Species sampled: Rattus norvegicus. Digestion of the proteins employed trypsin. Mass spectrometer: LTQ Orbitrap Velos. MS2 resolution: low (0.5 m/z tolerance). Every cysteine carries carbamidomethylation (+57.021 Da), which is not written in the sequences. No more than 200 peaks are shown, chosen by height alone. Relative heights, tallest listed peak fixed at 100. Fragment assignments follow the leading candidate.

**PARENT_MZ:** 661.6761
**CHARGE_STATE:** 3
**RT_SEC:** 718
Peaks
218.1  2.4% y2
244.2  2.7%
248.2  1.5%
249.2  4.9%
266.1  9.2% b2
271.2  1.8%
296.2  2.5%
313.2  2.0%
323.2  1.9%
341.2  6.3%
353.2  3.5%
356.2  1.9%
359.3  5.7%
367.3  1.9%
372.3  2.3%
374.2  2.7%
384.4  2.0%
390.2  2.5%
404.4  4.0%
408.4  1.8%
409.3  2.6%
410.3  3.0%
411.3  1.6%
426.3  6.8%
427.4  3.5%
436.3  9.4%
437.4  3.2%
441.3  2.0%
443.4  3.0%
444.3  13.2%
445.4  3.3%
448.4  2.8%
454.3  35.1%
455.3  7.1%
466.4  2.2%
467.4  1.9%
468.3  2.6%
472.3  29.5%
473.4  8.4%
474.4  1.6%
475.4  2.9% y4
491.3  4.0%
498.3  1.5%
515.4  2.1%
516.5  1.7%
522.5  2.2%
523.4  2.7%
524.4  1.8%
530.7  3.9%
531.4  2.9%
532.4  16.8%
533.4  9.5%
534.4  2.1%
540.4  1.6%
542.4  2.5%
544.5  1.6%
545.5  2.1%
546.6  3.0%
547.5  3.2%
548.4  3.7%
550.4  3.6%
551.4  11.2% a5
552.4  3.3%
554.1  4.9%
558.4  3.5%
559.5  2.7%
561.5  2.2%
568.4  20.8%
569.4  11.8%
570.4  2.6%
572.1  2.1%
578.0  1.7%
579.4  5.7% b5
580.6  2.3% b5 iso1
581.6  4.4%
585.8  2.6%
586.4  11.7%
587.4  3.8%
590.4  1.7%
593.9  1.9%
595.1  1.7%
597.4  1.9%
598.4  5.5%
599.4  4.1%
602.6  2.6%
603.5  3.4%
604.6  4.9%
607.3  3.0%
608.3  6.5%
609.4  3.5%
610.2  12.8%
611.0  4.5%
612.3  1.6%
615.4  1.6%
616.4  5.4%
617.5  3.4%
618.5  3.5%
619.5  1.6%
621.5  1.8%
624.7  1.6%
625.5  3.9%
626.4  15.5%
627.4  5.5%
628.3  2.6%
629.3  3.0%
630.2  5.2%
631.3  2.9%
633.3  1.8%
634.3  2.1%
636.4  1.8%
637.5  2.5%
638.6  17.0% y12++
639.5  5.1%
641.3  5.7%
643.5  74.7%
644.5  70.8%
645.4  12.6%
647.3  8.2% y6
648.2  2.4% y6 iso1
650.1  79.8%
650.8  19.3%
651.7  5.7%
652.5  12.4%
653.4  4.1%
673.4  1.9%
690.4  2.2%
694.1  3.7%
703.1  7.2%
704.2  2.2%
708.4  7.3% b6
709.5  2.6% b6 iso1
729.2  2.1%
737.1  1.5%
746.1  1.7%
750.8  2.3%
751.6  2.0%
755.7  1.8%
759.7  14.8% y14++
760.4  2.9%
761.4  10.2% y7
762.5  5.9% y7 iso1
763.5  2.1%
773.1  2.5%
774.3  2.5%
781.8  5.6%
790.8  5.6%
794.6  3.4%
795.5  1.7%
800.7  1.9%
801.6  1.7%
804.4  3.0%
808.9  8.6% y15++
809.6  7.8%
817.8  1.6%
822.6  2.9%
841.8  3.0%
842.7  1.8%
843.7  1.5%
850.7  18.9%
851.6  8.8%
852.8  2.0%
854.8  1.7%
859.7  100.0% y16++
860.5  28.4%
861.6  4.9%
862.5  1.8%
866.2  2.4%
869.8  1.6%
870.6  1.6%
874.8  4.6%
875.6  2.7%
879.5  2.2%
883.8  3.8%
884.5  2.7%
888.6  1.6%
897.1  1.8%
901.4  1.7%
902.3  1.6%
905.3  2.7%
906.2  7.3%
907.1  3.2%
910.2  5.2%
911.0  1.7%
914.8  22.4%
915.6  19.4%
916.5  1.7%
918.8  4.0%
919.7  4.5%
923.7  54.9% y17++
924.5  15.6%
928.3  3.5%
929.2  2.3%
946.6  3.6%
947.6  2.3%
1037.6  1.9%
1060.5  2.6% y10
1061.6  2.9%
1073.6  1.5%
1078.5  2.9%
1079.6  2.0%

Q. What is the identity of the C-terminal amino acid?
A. Lysine (K).

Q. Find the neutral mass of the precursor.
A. Neutral mass: 1982.006 Da; formula: (m/z − 1.00728) × 3.

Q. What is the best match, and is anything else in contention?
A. HQTVLENTNGKNTAAWAK - 99%